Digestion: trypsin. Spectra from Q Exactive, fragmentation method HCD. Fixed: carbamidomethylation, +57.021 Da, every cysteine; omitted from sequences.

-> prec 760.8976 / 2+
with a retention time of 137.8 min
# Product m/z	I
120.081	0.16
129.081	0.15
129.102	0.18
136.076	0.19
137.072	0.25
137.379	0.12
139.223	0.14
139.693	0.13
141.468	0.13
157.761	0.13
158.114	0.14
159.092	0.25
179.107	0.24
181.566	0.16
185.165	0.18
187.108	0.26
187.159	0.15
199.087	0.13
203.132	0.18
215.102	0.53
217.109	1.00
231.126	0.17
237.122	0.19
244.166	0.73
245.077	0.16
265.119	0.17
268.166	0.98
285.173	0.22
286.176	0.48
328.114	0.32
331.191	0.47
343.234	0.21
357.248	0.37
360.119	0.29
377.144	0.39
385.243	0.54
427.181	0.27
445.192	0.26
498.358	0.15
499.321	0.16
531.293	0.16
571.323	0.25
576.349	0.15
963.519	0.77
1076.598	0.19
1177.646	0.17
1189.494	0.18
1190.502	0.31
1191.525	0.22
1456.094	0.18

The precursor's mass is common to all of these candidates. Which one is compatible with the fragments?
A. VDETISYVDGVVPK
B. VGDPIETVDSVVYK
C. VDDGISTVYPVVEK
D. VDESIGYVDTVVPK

Candidate A, VDETISYVDGVVPK. A count of matched b and y ions gives 8 for A, 0 for B, 1 for C and 4 for D.

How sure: confident
What each peak is:
- 129.102: y1-H2O
- 136.076: imm. Y
- 187.108: a2
- 215.102: b2
- 244.166: y2
- 343.234: y3
- 427.181: b4-H2O
- 445.192: b4
- 499.321: y5
- 963.519: y9
- 1076.598: y10
- 1177.646: y11